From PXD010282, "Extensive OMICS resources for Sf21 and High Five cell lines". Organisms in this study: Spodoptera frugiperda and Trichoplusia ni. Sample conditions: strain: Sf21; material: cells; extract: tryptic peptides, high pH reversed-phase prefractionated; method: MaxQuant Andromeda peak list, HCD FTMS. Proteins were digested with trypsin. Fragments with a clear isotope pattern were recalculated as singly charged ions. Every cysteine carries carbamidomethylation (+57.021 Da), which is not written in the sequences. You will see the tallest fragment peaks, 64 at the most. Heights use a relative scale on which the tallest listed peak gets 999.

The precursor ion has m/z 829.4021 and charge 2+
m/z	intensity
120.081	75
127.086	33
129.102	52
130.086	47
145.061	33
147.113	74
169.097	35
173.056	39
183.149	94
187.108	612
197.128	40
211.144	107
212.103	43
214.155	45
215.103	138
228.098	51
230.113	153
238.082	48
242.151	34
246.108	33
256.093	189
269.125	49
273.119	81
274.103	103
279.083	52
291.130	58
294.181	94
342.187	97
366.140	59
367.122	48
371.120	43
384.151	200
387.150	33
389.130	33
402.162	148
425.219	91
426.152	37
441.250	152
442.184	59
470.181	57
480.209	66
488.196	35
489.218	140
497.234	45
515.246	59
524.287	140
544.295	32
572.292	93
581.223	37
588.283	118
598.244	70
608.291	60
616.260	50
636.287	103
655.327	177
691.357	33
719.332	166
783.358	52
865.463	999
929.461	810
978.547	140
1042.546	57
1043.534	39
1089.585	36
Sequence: DVDGTQIPIMM(ox)FFK
Confidence in the match: about even
Could also be: DVDGTQIPIM(ox)MFFK (about even)
Too few site-determining ions to place the modification firmly.
Observed mass: 1656.790 Da
Labelled peaks (best match):
ion	m/z
y7-CH4SO	865.463
y7	929.461
a2	187.108
int. DGT-H2O	256.093
y5-CH4SO	655.327
y5	719.332
y3	441.250
int. DGTQ	402.162
y8-CH4SO	978.547
y4-CH4SO	524.287
int. PIMM(ox)	489.218
b2	215.103
y4	588.283
int. PIMM(ox)F	636.287
int. DGT	274.103
int. PIM	342.187
y2	294.181
immonium F	120.081
y1	147.113
b6-H2O	598.244
y8	1042.546
y1-H2O	129.102
int. PIMM(ox)FF	783.358
b6	616.260
y1-NH3	130.086
int. MM(ox)F	426.152
b5	488.196
b4	387.150